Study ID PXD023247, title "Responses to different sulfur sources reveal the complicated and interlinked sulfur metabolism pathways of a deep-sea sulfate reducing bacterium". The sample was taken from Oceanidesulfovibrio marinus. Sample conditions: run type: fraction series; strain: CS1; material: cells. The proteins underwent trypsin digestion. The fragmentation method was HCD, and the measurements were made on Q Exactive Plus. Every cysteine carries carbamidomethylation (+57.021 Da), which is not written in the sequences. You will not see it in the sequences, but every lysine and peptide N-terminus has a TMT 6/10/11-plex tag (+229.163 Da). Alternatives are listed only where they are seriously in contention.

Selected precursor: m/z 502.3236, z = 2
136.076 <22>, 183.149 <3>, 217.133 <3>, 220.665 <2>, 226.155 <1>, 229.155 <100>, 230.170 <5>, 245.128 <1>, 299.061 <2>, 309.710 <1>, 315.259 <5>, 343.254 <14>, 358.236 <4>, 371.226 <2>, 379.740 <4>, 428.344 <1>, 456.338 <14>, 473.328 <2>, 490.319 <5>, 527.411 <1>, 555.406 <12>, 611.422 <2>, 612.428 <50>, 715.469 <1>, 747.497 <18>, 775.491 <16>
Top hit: ILVGYPL [fairly high]
Mods: only the fixed ones; Elemental formula: C47[13C]4H83N8[15N]O11; Calculated mass: 1002.6317 Da; Explained intensity: 89%; Bonds covered: 5 of 6; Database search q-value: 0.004; Precursor neutral mass: 1002.633 Da; Cleavage: one end was not made by the enzyme; Order taken from the database: P6-L7
Peak annotations: 136.076 (Imm-Y); 229.155 (y2); 230.170 (tag ion); 315.259 (a1); 343.254 (b1); 428.344 (a2); 456.338 (b2); 527.411 (a3); 555.406 (b3); 612.428 (b4); 747.497 (a5); 775.491 (b5)